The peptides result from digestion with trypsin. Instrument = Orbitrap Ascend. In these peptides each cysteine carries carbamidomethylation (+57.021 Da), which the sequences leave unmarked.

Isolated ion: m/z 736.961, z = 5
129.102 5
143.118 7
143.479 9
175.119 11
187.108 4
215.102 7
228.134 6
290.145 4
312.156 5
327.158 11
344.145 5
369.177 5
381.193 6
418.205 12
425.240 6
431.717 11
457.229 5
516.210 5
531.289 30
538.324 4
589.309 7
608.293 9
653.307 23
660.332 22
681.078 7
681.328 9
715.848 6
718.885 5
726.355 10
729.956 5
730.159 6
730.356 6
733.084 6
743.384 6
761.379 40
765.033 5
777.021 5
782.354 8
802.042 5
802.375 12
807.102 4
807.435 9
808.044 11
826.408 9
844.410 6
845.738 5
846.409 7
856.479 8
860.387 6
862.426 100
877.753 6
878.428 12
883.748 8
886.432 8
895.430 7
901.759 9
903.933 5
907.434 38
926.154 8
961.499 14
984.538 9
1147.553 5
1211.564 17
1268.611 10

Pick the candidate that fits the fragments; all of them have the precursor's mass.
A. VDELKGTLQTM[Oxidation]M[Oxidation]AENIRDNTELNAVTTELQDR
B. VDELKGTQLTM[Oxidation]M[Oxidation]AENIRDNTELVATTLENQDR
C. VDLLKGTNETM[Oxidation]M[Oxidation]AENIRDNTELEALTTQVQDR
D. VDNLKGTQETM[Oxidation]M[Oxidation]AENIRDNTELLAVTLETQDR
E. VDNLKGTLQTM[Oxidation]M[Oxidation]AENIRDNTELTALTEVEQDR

A, which is VDELKGTLQTM[Oxidation]M[Oxidation]AENIRDNTELNAVTTELQDR. Series b and y, matched ions: 22 for A, 13 for B, 4 for C, 12 for D and 5 for E.

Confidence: confident
Annotated peaks: 175.119 -> y1 | 187.108 -> a2 | 215.102 -> b2 | 228.134 -> int(NI) | 290.145 -> y2 | 344.145 -> b3 | 381.193 -> y6^2 | 418.205 -> y3 | 431.717 -> y7^2 | 457.229 -> b4 | 531.289 -> y4 | 660.332 -> y5 | 681.328 -> b12-18^2 | 761.379 -> y6 | 765.033 -> b20^3 | 808.044 -> b21^3 | 844.410 -> y7-18 | 845.738 -> b22^3 | 856.479 -> b8 | 862.426 -> y7 | 883.748 -> b23^3 | 903.933 -> b16^2 | 907.434 -> b24^3 | 961.499 -> y8 | 984.538 -> b9 | 1211.564 -> b21^2